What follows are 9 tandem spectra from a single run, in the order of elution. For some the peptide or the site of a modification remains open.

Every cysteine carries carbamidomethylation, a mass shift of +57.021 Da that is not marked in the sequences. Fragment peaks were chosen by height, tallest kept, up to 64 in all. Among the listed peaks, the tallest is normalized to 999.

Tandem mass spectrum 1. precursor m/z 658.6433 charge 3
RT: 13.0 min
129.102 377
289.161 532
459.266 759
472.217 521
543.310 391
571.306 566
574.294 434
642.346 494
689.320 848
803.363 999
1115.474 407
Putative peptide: DKEVVAAEGNGTNDDAVNR
Est. probability: 90%
PTMs: none | Calculated mass: 1972.9086 Da | Neutral mass: 1972.908 Da
Interpreted peaks: 289.161 = y2 | 459.266 = y4 | 472.217 = y9-H2O^2 | 543.310 = a5 | 571.306 = b5 | 574.294 = y5 | 642.346 = b6 | 689.320 = y6 | 803.363 = y7 | 1115.474 = y11-NH3

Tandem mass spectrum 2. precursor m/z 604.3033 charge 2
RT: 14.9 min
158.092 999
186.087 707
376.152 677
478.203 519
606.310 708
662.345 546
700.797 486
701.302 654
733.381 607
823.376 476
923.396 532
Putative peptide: DLM(ox)VAAQTGTGK
Est. probability: 90%
PTMs: oxidation on M3 | Calculated mass: 1206.5914 Da | Neutral mass: 1206.592 Da
Interpreted peaks: 376.152 = b3 | 662.345 = y7 | 733.381 = y8

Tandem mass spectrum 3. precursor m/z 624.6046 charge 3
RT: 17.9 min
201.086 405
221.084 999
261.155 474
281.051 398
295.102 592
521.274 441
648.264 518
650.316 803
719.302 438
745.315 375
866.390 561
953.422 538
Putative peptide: SNM(ox)VEAAAESSEELM(ox)NK
Est. probability: 90%
PTMs: oxidation on M3 and oxidation on M15 | Calculated mass: 1870.7925 Da | Neutral mass: 1870.792 Da
Interpreted peaks: 201.086 = int. EA | 261.155 = y2 | 521.274 = y4 | 648.264 = b6 | 650.316 = y5 | 719.302 = b7 | 866.390 = y7 | 953.422 = y8

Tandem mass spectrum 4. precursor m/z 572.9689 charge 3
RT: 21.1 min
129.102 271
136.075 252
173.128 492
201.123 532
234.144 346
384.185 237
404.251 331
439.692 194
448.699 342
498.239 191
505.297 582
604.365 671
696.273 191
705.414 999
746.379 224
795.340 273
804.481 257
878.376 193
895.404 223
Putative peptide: QFQHDGVTVTVTGISK
Est. probability: 90%
PTMs: none | Calculated mass: 1715.8842 Da | Neutral mass: 1715.885 Da
Interpreted peaks: 129.102 = y1-H2O | 173.128 = int. VT-CO | 201.123 = int. VT | 234.144 = y2 | 404.251 = y4 | 448.699 = b8-NH3^2 | 505.297 = y5 | 604.365 = y6 | 696.273 = b6-NH3 | 705.414 = y7 | 795.340 = b7-NH3 | 804.481 = y8 | 895.404 = b8-H2O

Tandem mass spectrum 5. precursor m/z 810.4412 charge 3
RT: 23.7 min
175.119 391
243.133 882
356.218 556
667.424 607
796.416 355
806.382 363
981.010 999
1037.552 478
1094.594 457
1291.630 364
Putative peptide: ELLLGGGNIHCLTQQQPAPVKR
Est. probability: 60%
Competing matches: anything else (40%)
Neutral mass: 2428.302 Da
Interpreted peaks: 175.119 = y1 | 243.133 = b2 | 356.218 = b3 | 667.424 = y6 | 981.010 = y18^2 | 1037.552 = y19^2

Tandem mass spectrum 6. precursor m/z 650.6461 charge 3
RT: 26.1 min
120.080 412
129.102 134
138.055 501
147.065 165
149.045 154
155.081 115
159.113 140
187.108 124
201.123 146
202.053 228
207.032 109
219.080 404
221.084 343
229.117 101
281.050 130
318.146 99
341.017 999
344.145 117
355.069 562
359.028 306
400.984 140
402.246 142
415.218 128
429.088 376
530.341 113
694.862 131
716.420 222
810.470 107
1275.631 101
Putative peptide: AM(ox)VEDLSDDEIWKLNR
Est. probability: 90%
PTMs: oxidation on M2 | Calculated mass: 1948.9200 Da | Neutral mass: 1948.916 Da
Interpreted peaks: 155.081 = b2-CH4SO | 219.080 = b2 | 318.146 = b3 | 402.246 = y3 | 530.341 = y4 | 694.862 = y11^2 | 716.420 = y5 | 1275.631 = y10

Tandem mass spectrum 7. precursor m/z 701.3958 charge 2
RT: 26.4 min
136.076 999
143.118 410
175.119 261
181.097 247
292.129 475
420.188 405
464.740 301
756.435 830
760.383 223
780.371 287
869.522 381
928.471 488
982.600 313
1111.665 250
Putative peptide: YQQLLPINAVSR
Est. probability: 90%
PTMs: none | Calculated mass: 1400.7776 Da | Neutral mass: 1400.777 Da
Interpreted peaks: 136.076 = Imm-Y | 175.119 = y1 | 292.129 = b2 | 420.188 = b3 | 756.435 = y7 | 869.522 = y8 | 982.600 = y9

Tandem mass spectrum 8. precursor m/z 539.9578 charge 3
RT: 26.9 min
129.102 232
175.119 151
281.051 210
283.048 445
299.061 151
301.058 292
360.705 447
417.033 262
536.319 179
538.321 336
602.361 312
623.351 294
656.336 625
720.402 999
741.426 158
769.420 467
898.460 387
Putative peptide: KSQTFKSSTTALYR
Est. probability: 60%
Competing matches: anything else (40%)
Neutral mass: 1616.852 Da
Interpreted peaks: 175.119 = y1 | 360.705 = b6^2 | 623.351 = y5 | 720.402 = b6 | 898.460 = y8

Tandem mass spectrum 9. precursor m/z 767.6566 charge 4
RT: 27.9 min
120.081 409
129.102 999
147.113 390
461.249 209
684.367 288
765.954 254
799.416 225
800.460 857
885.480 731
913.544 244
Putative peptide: KGAGQELENDTQKLTLNDVKPVLDGWAK
Est. probability: 60%
Competing matches: anything else (40%)
Neutral mass: 3066.597 Da
Interpreted peaks: 120.081 = b3-H2O^2 | 129.102 = y1-H2O | 147.113 = y1 | 461.249 = y4 | 684.367 = b7 | 885.480 = y8

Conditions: Metaproteomic analysis of biological traces recovered from historical garments to identify proteins from humans, microbes and other organisms. Thirteen textile samples were analysed. Sample conditions: material: biological traces on historical clothing; extract: SDS-PAGE single band, trypsin digest. The peptides result from digestion with trypsin. Instrument | Orbitrap Astral.